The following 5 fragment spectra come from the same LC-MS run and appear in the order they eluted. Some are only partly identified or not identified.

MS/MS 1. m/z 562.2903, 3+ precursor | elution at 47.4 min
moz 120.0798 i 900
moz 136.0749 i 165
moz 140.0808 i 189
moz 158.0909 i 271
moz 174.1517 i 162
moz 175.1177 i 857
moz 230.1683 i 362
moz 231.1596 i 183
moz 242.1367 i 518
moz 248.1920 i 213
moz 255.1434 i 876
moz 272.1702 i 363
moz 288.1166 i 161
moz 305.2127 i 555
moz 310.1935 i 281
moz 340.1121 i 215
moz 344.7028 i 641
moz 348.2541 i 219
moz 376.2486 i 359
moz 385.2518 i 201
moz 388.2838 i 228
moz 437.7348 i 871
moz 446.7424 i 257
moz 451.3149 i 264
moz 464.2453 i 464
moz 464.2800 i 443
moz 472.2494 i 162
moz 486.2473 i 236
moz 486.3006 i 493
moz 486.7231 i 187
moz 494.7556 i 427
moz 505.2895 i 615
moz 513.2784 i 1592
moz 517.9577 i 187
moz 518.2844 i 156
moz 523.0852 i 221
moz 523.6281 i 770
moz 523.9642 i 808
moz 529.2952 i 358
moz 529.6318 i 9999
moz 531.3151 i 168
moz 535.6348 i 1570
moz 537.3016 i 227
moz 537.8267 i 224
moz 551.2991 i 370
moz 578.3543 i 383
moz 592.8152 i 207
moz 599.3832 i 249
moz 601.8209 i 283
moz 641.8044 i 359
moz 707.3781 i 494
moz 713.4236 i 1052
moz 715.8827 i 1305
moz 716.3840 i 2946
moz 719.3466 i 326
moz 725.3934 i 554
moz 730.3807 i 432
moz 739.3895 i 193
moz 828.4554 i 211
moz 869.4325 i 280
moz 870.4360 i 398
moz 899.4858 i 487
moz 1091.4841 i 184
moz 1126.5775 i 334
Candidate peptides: {"[+304.2071]-RSAS[+79.9663]ADNLTLPR": "98%"}
Mass error: -8.3 ppm; Cleavages seen: 10 of 11; Residues whose order the peaks leave open: S2-A3
Interpreted peaks: 158.0909 = y1-NH3; 175.1177 = y1; 231.1596 = b1++; 255.1434 = y2-NH3; 272.1702 = y2; 305.2127 = whole tag; 310.1935 = b3++; 344.7028 = b4-H3PO4++; 385.2518 = y3; 437.7348 = b6-H3PO4++; 486.3006 = y4; 486.7231 = b6++; 494.7556 = b7-H3PO4++; 529.6318 = precursor-H3PO4+++; 531.3151 = b2-NH3; 551.2991 = b8-H3PO4++; 599.3832 = y5; 601.8209 = b9-H3PO4++; 641.8044 = b9-H2O++; 713.4236 = y6; 828.4554 = y7; 899.4858 = y8; 1126.5775 = y11-H3PO4

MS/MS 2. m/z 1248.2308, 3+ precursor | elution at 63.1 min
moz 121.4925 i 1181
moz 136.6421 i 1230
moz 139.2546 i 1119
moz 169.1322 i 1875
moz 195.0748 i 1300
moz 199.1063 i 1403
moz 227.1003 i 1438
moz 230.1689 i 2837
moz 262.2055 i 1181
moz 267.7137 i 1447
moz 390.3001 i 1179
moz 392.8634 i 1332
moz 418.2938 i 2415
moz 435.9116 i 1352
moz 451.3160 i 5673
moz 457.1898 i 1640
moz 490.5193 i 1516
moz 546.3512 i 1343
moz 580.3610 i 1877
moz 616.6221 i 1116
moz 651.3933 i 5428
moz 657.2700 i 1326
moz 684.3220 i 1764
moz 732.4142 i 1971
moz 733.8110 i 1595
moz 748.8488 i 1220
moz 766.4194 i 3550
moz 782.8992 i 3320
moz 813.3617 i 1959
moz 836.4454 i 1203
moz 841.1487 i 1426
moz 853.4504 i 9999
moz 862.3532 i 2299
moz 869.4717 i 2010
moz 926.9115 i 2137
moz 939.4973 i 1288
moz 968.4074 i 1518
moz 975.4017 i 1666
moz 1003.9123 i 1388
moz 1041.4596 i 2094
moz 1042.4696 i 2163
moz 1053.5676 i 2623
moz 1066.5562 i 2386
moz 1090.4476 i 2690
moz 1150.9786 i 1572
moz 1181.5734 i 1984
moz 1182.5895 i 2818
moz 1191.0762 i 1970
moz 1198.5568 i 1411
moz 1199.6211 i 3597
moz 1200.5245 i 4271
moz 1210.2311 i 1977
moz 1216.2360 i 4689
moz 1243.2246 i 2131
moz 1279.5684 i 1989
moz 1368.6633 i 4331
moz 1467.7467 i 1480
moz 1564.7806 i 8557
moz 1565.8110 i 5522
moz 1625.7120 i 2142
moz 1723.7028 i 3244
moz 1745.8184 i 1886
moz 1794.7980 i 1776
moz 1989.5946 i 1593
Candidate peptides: {"[+304.2071]-LQGEHS[+79.9663]QNGEEEPETEPVGEESISDAEK[+304.2071]": "55%", "[+304.2071]-LQGEHSQNGEEEPET[+79.9663]EPVGEESISDAEK[+304.2071]": "40%"}
Interpreted peaks (top candidate): 390.3001 = a1; 418.2938 = b1; 451.3160 = y1; 457.1898 = int. EPET; 546.3512 = b2; 580.3610 = y2; 651.3933 = y3; 732.4142 = b4; 766.4194 = y4; 782.8992 = y12++; 853.4504 = y5; 869.4717 = b5; 1053.5676 = y7; 1066.5562 = b7-H3PO4; 1368.6633 = y10; 1467.7467 = y11; 1564.7806 = y12

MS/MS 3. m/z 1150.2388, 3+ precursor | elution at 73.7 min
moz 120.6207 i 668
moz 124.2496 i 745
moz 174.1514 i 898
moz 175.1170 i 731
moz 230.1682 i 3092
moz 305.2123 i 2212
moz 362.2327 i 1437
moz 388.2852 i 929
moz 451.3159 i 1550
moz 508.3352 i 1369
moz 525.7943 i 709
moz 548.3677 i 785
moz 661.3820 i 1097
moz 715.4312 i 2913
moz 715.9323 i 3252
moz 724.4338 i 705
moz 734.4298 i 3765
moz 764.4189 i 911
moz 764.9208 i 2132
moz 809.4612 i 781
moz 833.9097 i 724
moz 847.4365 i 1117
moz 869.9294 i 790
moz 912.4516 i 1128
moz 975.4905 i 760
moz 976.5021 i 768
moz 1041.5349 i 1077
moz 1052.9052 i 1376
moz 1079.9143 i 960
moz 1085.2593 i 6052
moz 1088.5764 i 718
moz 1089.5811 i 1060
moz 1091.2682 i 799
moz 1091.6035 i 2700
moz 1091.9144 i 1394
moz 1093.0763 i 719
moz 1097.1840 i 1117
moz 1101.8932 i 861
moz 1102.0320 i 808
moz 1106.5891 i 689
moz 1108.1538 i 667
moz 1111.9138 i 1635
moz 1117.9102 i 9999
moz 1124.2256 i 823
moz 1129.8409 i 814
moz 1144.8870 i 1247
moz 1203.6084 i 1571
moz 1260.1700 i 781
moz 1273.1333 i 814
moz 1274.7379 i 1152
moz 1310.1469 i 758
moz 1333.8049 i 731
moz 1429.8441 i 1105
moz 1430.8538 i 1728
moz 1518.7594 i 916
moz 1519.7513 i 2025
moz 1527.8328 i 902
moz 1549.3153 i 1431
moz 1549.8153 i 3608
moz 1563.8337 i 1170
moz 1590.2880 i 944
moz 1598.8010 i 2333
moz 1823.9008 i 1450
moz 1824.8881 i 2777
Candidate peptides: {"[+304.2071]-GPTTGEGALDLSDVHS[+79.9663]PPK[+304.2071]S[+79.9663]PEGK[+304.2071]": "98%"}
Mass error: -5.8 ppm; Cleavages seen: 12 of 23; Residues whose order the peaks leave open: P2-T4, G5-E6, L11-D13, V14-S16, P17-S20, P21-E22
Interpreted peaks: 305.2123 = whole tag; 362.2327 = b1; 451.3159 = y1; 508.3352 = y2; 661.3820 = b4; 715.4312 = y8-H3PO4++; 715.9323 = y8-H3PO4++ isotope; 734.4298 = y4; 764.4189 = y8++; 847.4365 = b6; 912.4516 = b16-H3PO4++; 975.4905 = b8; 976.5021 = b8 isotope; 1088.5764 = b9; 1203.6084 = b10; 1273.1333 = y17++; 1429.8441 = y8-H3PO4; 1430.8538 = y8-H3PO4 isotope; 1518.7594 = b13; 1527.8328 = y8; 1823.9008 = b16-H3PO4

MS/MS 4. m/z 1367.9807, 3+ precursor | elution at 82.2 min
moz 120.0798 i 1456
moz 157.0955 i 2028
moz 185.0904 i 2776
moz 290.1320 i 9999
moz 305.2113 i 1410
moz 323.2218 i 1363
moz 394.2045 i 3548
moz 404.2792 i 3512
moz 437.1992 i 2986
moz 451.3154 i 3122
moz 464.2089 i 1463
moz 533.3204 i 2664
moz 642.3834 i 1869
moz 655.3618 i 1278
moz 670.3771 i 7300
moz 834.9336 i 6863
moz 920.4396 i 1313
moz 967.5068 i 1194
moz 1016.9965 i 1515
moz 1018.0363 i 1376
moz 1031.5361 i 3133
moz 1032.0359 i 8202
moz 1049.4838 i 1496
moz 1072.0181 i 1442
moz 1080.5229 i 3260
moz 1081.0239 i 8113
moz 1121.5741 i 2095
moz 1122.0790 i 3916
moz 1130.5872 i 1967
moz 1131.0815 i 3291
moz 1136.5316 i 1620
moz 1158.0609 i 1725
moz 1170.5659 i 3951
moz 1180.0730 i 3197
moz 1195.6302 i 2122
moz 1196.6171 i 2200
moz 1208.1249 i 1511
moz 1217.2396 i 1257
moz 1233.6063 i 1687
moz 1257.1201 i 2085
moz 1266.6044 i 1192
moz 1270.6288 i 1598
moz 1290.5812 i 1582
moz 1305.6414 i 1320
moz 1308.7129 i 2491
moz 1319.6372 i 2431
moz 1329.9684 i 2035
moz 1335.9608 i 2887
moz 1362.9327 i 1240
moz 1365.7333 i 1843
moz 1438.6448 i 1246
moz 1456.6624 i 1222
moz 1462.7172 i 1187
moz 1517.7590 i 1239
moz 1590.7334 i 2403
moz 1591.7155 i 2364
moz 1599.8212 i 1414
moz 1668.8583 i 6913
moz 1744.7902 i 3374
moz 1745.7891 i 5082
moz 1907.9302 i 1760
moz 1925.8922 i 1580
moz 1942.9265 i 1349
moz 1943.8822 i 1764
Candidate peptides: {"[+304.2071]-VEHPNGTGVLGPHS[+79.9663]PPAQPTPGPPDNTLQETGTFPSS": "90%"}
Mass error: -5.8 ppm; Cleavages seen: 10 of 36; Residues whose order the peaks leave open: P4-V9, P12-Q18, P19-T20, P21-T33, P35-S37
Interpreted peaks: 120.0798 = imm F; 157.0955 = int. GV; 185.0904 = int. PS; 290.1320 = y3; 305.2113 = whole tag; 394.2045 = int. PPAQ; 404.2792 = b1; 437.1992 = y4; 464.2089 = int. PGPPD; 533.3204 = b2; 642.3834 = a3; 670.3771 = b3; 834.9336 = b14-H3PO4++; 967.5068 = b17-H3PO4++; 1031.5361 = b18-H3PO4++; 1072.0181 = b18-NH3++; 1080.5229 = b18++; 1081.0239 = b18++ isotope; 1130.5872 = b20-H3PO4++; 1131.0815 = b20-H3PO4++ isotope; 1170.5659 = b20-H2O++; 1195.6302 = b9; 1308.7129 = b10; 1365.7333 = b11; 1668.8583 = b14-H3PO4; 1744.7902 = y17; 1745.7891 = y17 isotope; 1942.9265 = b16-H2O

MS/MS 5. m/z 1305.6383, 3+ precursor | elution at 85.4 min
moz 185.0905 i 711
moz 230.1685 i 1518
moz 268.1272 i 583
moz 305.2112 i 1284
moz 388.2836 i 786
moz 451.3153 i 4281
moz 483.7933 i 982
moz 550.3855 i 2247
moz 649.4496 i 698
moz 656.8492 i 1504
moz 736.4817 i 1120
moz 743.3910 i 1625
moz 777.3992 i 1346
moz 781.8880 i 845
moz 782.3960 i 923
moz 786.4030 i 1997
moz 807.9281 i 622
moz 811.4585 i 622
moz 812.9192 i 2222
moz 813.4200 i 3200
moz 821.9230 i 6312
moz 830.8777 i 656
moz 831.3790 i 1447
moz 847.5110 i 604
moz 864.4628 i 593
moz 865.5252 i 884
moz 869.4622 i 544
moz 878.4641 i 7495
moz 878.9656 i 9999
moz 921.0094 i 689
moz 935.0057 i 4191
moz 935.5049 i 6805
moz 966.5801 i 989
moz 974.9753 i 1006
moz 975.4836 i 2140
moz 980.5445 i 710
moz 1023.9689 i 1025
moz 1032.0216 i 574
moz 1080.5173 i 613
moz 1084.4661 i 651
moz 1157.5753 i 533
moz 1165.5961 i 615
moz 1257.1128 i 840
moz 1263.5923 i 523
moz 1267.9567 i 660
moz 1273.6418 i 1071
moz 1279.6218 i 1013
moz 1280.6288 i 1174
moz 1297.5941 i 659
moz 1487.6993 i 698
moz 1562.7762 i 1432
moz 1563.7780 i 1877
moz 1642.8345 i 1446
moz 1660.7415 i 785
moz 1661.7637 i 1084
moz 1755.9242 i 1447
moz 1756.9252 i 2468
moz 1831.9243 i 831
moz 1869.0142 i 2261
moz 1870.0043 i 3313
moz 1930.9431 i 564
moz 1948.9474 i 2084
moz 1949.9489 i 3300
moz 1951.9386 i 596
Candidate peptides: {"[+304.2071]-NK[+304.2071]DSGSDTASAIIPSTTPSVDS[+79.9663]DDESVVK[+304.2071]": "85%", "[+304.2071]-NK[+304.2071]DSGSDTASAIIPSTTPS[+79.9663]VDSDDESVVK[+304.2071]": "15%"}
Mass error: -14.6 ppm; Cleavages seen: 13 of 28; Residues whose order the peaks leave open: N1-D3, S4-D7, T8-S10, P14-T17, P18-D23
Interpreted peaks (top candidate): 185.0905 = int. PS; 305.2112 = whole tag; 451.3153 = y1; 483.7933 = b3++; 550.3855 = y2; 649.4496 = y3; 656.8492 = b7++; 736.4817 = y4; 777.3992 = b10-H2O++; 781.8880 = y12-H3PO4++; 782.3960 = y12-H3PO4++ isotope; 786.4030 = b10++; 812.9192 = b11-H2O++; 813.4200 = b11-NH3++; 821.9230 = b11++; 830.8777 = y12++; 847.5110 = y5-H2O; 865.5252 = y5; 869.4622 = b12-H2O++; 878.4641 = b12++; 878.9656 = b12++ isotope; 935.0057 = b13++; 935.5049 = b13++ isotope; 966.5801 = b3; 974.9753 = y16-H3PO4++; 975.4836 = y16-H3PO4++ isotope; 980.5445 = y6; 1023.9689 = y16++; 1080.5173 = y17++; 1279.6218 = y9-H3PO4; 1280.6288 = y9-H3PO4 isotope; 1562.7762 = y12-H3PO4; 1563.7780 = y12-H3PO4 isotope; 1642.8345 = b11; 1660.7415 = y12; 1755.9242 = b12; 1756.9252 = b12 isotope; 1869.0142 = b13; 1870.0043 = b13 isotope; 1948.9474 = y16-H3PO4; 1949.9489 = y16-H3PO4 isotope

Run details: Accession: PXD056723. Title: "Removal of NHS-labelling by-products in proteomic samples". The study's record names Homo sapiens and Bos taurus. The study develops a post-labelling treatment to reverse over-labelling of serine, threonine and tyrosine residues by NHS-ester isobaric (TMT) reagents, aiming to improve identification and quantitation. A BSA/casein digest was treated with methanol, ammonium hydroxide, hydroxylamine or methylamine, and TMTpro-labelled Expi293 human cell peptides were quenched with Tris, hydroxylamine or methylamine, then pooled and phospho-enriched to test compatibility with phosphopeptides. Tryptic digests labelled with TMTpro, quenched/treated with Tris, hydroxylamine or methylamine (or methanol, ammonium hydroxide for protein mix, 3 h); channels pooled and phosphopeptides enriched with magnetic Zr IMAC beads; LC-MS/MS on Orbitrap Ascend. Recorded for this sample: strain: Expi293; material: cell line tryptic peptides; treatment: pooled quench conditions; extract: phosphopeptide enriched (Zr IMAC); pooled channels: Tris, hydroxylamine, methylamine quench. Protease for the digest: trypsin. Spectra from Orbitrap Ascend, fragmentation method HCD.